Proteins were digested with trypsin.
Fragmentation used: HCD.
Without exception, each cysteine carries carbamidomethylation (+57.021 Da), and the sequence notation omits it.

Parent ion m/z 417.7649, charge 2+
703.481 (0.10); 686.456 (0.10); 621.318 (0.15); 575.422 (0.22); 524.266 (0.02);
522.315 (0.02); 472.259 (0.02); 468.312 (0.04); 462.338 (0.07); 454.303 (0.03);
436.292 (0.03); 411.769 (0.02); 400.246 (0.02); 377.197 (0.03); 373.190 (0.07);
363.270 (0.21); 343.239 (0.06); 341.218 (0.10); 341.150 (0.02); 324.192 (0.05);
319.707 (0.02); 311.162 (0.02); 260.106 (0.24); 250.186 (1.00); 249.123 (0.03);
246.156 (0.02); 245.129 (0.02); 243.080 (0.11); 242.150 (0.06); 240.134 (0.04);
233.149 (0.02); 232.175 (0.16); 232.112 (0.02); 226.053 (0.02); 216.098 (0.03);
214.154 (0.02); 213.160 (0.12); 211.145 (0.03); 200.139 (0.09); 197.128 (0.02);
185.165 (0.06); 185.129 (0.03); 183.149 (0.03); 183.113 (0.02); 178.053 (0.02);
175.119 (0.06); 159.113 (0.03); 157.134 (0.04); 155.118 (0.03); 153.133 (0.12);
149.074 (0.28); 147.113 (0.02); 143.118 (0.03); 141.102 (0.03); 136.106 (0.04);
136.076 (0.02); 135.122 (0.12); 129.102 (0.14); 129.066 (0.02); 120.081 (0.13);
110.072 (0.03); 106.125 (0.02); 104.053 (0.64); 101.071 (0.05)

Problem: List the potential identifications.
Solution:
1. MQLVLPK[+6.0201] (99%)

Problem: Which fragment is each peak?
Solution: 153.133 -> y1, 250.186 -> y2, 363.270 -> y3, 462.338 -> y4, 575.422 -> y5, 703.481 -> y6, 260.106 -> b2, 373.190 -> b3, 472.259 -> b4, 135.122 -> y1-H2O, 136.106 -> y1-NH3, 232.175 -> y2-H2O, 686.456 -> y6-NH3, 243.080 -> b2-NH3, 232.112 -> a2, 183.149 -> int LP-CO, 185.165 -> int LV-CO, 211.145 -> int LP, 213.160 -> int LV, 214.154 -> int QL-CO, 242.150 -> int QL, 341.218 -> int QLV, 454.303 -> int QLVL, 101.071 -> immonium Q, 104.053 -> immonium M

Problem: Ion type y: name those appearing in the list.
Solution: y1, y2, y3, y4, y5 and y6.

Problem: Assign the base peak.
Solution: That's y2 at m/z 250.186, in other words the last 2 residues (PK), charge 1+.